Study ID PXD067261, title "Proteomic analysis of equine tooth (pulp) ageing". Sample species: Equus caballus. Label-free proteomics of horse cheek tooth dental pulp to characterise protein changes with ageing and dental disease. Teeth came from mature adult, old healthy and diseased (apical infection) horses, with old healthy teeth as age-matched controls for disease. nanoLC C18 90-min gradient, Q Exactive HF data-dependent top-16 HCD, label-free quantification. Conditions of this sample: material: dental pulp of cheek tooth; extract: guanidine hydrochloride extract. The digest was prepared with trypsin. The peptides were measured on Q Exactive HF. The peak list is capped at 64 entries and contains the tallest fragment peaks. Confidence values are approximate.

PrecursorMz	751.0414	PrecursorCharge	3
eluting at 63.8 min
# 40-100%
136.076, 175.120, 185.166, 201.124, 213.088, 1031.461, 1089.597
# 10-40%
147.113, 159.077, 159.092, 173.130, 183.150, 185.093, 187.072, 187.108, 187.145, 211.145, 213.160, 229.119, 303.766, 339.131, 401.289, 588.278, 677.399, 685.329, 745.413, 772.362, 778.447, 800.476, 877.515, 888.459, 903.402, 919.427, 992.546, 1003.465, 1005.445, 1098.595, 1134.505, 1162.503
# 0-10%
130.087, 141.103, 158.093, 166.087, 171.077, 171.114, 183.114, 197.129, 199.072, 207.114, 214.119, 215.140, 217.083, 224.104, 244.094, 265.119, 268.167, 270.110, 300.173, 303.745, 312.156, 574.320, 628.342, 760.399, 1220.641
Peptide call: DATLRC[+57.0215]EGQMPDVTFELLR
P(correct): 0.90
Modifications: carbamidomethylation on C6 | Cleavages seen: 10 of 18 | Species: Equus caballus
Assignments:
175.120 y1 +R
401.289 y3 +LL
677.399 y5 +FE
778.447 y6 +T
877.515 y7 +V
992.546 y8 +D
1089.597 y9 +P
1220.641 y10 +M
187.072 b2 +DA
903.402 b8
1031.461 b9 +Q
1162.503 b10 +M
158.093 y1-NH3
270.110 b3-H2O
159.077 a2
1003.465 a9
1134.505 a10
312.156 int. PDV